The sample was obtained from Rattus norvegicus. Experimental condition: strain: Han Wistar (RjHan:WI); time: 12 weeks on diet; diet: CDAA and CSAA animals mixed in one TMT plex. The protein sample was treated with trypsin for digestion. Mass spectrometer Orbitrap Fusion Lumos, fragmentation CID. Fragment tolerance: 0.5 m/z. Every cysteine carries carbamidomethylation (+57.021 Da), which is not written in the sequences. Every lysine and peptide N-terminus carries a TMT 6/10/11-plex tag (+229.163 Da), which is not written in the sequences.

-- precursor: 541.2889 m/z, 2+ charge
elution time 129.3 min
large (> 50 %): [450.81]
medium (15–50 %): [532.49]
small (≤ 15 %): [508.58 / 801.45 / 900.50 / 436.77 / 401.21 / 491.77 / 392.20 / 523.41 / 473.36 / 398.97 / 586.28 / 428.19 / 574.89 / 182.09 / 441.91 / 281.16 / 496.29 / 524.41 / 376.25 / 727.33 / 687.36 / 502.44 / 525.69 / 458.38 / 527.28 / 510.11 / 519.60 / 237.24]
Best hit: DIQTNVY, 0.99
Mods: only the fixed ones | Formula: C45[13C]4H77N10[15N]O16 | Matched intensity: 23% | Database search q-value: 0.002 | Species: Rattus norvegicus | Peptide ends: one end was not made by the enzyme
What each peak is:
182.09  y1
281.16  y2
532.49  p-18^2+
586.28  b3
687.36  b4
801.45  b5
900.50  b6